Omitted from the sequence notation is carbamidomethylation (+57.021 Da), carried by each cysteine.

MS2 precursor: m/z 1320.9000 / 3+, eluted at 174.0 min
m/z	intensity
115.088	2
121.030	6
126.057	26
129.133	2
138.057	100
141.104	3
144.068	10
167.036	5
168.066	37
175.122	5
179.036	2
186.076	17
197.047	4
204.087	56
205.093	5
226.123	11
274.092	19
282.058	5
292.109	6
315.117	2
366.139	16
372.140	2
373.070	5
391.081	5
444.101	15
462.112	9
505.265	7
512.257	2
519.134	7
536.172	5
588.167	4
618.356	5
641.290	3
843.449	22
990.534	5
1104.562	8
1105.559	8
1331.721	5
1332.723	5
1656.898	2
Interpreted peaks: y(1) 175.122, y(4) 505.265, y(5) 618.356, y(7) 843.449, y(8) 990.534, y(9) 1104.562, y(9) 13C 1105.559, y(11) 1331.721, y(11) 13C 1332.723
Putative IDs:
1. [Carbamyl]-CCSAGCATFCSLPNDKEGSCPQVNINFPQLGLCR | 60%

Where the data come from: Derived from Homo sapiens. The protease here was trypsin. Fragmentation used: HCD.